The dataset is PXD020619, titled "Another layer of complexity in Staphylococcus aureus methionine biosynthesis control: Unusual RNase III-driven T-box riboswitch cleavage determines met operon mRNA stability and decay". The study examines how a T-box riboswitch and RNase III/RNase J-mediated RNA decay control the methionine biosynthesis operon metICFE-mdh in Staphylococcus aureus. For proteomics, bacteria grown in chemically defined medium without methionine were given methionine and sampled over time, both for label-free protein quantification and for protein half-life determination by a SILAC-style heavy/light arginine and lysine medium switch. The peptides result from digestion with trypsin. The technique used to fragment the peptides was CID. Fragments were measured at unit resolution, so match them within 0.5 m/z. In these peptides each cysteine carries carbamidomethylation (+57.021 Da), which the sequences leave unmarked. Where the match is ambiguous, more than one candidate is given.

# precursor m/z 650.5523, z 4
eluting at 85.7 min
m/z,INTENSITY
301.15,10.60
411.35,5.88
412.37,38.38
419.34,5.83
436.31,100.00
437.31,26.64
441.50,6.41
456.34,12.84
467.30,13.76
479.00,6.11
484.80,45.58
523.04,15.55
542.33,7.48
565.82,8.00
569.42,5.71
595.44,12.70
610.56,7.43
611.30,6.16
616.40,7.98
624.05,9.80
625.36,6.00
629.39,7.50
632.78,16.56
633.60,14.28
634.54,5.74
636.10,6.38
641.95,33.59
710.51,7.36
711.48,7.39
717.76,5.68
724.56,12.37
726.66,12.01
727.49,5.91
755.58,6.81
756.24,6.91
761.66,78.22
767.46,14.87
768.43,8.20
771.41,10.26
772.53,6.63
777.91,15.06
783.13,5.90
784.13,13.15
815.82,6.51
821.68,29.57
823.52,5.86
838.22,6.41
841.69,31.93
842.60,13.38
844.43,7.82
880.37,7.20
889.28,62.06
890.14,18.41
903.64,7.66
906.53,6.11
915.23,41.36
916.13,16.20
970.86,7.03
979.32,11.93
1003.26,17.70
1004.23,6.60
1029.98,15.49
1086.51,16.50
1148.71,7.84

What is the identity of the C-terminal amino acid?
Arginine, R.

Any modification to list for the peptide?
No, nothing to report.

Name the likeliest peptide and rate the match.
HYQLTQFDDERMPDLDKYER (99%)

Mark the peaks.
467.30 y3, 595.44 y4, 710.51 y5, 823.52 y6, 412.37 y6^2, 726.66 y11^2, 484.80 y11^3, 784.13 y12^2, 523.04 y12^3, 841.69 y13^2, 915.23 y14^2, 979.32 y15^2, 724.56 y17^3, 821.68 y19^3, 301.15 b2, 542.33 b4, 771.41 b6, 783.13 b12^2, 889.28 b14^2, 1003.26 b16^2, 625.36 b5-18, 772.53 b6 isotope

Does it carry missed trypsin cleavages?
The chain stayed uncut after R11 and K17, which makes 2.

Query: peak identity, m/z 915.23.
The peak at m/z 915.23 comes from y14^2, that is, the last 14 residues (FDDERMPDLDKYER), charge 2+.